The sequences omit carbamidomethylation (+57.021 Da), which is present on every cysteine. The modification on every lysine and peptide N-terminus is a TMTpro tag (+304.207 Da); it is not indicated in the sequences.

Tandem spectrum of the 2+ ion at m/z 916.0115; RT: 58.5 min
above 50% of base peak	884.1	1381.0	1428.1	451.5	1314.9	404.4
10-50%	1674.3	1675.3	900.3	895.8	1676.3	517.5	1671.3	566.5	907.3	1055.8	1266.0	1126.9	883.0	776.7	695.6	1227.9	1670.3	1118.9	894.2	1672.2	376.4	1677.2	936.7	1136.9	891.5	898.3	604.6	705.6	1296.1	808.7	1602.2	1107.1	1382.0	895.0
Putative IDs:
#1 VISTACSLEDK: 0.99
Modified residues: only the fixed ones
Calculated monoisotopic mass: 1830.0054 Da
Precursor mass error: +1.7 ppm
Source protein: Quinone oxidoreductase-like protein 1 (CRYZL1, O95825)
Protein positions: 172-182
Protein's organism: Homo sapiens
Observed mass: 1830.008 Da
Residues the ladder does not order: none
Fragment assignments: 451.5 is y1, 566.5 is y2, 695.6 is y3, 808.7 is y4, 895.8 is y5, 1055.8 is y6, 1126.9 is y7, 1227.9 is y8, 1314.9 is y9, 1428.1 is y10, 404.4 is b1, 517.5 is b2, 604.6 is b3, 705.6 is b4, 776.7 is b5, 936.7 is b6, 1136.9 is b8, 1266.0 is b9, 1381.0 is b10, 1118.9 is b8-H2O, 376.4 is a1, 907.3 is parent-H2O++, 1382.0 is b10 isotope

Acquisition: The origin of the sample is Homo sapiens. The sample: strain: Ramos; material: cells. Cleavage enzyme: trypsin. The technique used to fragment the peptides was CID. Fragment m/z values are accurate only to about 0.5.